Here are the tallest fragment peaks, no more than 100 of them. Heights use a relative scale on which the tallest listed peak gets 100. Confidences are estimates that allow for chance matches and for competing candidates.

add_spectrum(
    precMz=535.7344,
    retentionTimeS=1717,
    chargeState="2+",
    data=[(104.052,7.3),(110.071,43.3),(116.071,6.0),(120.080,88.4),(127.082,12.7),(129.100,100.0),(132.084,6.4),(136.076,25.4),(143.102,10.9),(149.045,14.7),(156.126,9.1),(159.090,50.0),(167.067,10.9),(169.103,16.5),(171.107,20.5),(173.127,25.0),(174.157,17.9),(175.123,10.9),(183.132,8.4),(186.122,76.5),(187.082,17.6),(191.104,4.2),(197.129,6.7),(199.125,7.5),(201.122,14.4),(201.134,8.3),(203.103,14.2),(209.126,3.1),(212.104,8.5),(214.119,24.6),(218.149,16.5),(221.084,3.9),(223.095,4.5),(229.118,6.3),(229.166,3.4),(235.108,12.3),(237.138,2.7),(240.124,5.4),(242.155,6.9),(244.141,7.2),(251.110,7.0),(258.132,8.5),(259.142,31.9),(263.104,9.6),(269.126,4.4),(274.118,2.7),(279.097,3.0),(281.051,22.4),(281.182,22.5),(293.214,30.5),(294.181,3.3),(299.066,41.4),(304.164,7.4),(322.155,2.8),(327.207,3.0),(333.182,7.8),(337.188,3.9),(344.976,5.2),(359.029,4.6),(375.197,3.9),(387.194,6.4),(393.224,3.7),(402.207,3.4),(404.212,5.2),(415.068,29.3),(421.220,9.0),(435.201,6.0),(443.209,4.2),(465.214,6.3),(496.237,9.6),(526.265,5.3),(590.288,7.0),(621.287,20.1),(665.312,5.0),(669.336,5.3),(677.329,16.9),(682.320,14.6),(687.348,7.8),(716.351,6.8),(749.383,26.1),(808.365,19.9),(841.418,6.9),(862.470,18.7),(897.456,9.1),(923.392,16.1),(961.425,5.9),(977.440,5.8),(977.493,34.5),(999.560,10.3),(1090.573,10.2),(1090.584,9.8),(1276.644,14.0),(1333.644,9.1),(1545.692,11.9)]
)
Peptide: FDMSWQEK (prob. 99%)
Modifications: none | Elemental formula: C48H67N11O15S | Calculated mass: 1069.4539 Da | Error: +0.3 ppm | Cleavages seen: 5 of 7 | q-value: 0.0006
Assignments:
y3	404.212
y4	590.288
y5	677.329
y6	808.365
y7	923.392
b2	263.104
y3-17	387.194
a2	235.108
imm. M	104.052
imm. F	120.080
imm. W	159.090

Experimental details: Digestion of the proteins employed trypsin.